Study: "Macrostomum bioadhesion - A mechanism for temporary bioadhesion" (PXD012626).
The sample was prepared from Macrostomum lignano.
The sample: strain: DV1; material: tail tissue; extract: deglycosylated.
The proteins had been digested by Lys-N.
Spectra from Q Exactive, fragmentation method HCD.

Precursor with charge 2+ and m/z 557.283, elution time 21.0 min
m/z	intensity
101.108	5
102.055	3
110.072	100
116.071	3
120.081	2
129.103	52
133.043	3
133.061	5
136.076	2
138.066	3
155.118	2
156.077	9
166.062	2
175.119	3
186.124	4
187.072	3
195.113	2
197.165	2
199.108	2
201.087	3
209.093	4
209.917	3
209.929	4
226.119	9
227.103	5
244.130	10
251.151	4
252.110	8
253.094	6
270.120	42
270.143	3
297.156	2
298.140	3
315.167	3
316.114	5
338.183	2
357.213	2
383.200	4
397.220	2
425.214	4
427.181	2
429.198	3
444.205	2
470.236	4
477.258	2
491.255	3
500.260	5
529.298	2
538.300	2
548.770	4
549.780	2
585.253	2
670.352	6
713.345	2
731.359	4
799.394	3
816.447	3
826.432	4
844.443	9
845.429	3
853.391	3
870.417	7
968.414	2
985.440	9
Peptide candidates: {"KDAELSSLHN": 0.99}
Modifications: none
Matched intensity: 66%
Bond coverage: 7 of 9
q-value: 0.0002
Residues the ladder does not order: K1-D2, L5-S6
Labelled peaks: 101.108: a1, 102.055: imm E, 110.072: imm H, 133.061: y1, 187.072: internal DA, 201.087: internal AE, 226.119: b2-H2O, 227.103: b2-NH3, 244.130: b2, 251.151: internal LH, 252.110: y2-H2O, 253.094: y2-NH3, 270.120: y2, 270.143: b5-H2O 2+, 297.156: b3-H2O, 298.140: b3-NH3, 315.167: b3, 316.114: internal DAE, 338.183: internal SLH, 383.200: y3, 425.214: internal SSLH, 427.181: b4-NH3, 429.198: internal DAEL, 444.205: b4, 470.236: y4, 491.255: b9 2+, 548.770: prec-NH3 2+, 670.352: y6, 713.345: b7-H2O, 731.359: b7, 799.394: y7, 816.447: a8, 826.432: b8-H2O, 844.443: b8